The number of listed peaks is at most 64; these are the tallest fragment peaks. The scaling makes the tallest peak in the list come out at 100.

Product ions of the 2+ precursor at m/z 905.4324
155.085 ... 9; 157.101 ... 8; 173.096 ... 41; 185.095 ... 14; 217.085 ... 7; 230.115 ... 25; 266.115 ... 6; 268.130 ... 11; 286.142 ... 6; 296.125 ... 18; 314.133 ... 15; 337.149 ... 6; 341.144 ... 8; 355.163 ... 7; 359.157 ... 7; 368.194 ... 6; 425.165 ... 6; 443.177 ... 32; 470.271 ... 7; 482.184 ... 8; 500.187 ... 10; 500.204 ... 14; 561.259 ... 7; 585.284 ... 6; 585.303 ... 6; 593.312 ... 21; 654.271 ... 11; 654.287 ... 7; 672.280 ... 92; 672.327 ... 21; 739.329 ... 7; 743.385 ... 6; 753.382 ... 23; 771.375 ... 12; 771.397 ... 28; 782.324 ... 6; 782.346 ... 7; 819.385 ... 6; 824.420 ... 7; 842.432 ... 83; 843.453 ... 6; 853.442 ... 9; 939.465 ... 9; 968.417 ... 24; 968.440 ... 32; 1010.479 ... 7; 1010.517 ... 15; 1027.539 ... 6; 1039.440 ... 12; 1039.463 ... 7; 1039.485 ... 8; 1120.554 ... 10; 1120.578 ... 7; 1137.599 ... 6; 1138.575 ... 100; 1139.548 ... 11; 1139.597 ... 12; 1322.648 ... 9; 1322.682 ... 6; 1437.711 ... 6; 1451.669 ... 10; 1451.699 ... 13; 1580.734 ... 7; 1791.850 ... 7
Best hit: SPTSGGGKVAPAQPSEEGPG (firm)
Modified residues: none
Chemical formula: C75H120N22O30
Calculated mass: 1808.8541 Da
Share of listed intensity explained: 76%
Cleavages seen: 13 of 19
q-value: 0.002
Organism: Homo sapiens
Measured neutral mass: 1808.850 Da
Order taken from the database: S1-P2, G5-K8, P14-S15, P19-G20
Matched peaks:
  157.101 a(2)
  173.096 y(2)
  185.095 b(2)
  217.085 internal SE
  230.115 y(3)
  268.130 b(3)-H2O
  286.142 b(3)
  296.125 internal PSE-H2O
  314.133 internal PSE
  341.144 y(4)-H2O
  355.163 b(4)-H2O
  359.157 y(4)
  368.194 internal APAQ
  443.177 internal PSEE
  500.204 internal PSEEG
  561.259 b(13)-NH3++
  654.271 y(7)-H2O
  672.280 y(7)
  672.327 b(8)
  753.382 b(9)-H2O
  771.397 b(9)
  782.324 y(8)-H2O
  782.346 b(17)-NH3++
  819.385 b(18)++
  824.420 b(10)-H2O
  842.432 b(10)
  939.465 b(11)
  968.440 y(10)
  1010.517 b(12)
  1039.463 y(11)
  1120.554 y(12)-H2O
  1120.578 b(13)-H2O
  1138.575 b(13)
  1139.597 b(13) iso1
  1322.682 b(15)
  1437.711 y(16)
  1451.699 b(16)
  1580.734 b(17)

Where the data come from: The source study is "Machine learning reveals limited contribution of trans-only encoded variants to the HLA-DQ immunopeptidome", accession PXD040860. Organism of origin: Homo sapiens. The sample: run type: fraction series; strain: IHW09090; material: HLA-homozygous B lymphoblastoid cells; medium: RPMI with 15% fetal bovine serum and sodium pyruvate; extract: HLA-DQ-bound peptides (SPVL3 antibody affinity eluate); fraction: RP-HPLC fraction 15. A protease was not used on the sample before the peptides were measured. What were the spectra measured on? TripleTOF 5600.